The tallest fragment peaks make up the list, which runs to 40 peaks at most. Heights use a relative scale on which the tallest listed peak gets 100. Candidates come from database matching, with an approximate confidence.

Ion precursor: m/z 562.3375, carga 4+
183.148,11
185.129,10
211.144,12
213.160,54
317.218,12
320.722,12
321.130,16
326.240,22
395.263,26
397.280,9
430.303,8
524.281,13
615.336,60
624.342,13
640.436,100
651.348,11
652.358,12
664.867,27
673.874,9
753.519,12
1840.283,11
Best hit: KANVTHPELGVTVFLPILAVK
Conf.: fairly high, 90%
Mods: none
Error: +0.5 ppm
Backbone bonds with an ion: 8 of 20
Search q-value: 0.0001
Protein match: Ribosome biogenesis protein NSA2 (NSA2, P40078)
Protein positions: 181-201
Stretches of unproven order: K1-H6, P7-G10, V11-T12, P16-I17, A19-K21
Ion assignments:
183.148: int. LP-CO
185.129: int. LA
211.144: int. LP
317.218: y3
320.722: y6++
395.263: int. PILA
397.280: int. ILAV
430.303: y4
524.281: b10++
615.336: b12-H2O++
624.342: b12++
640.436: y6
651.348: b6
664.867: b13-H2O++
673.874: b13++
753.519: y7

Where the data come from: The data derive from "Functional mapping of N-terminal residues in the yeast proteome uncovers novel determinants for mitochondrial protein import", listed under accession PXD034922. Species sampled: Saccharomyces cerevisiae. Experimental condition: strain: BY4741; material: cells; genotype: NAT3-protein A tagged; treatment: bait Nat3p (NatB); extract: IgG affinity purification of translating ribosomes (sel-TRAP). The digestion used trypsin. Instrument: Q Exactive; fragmentation: HCD.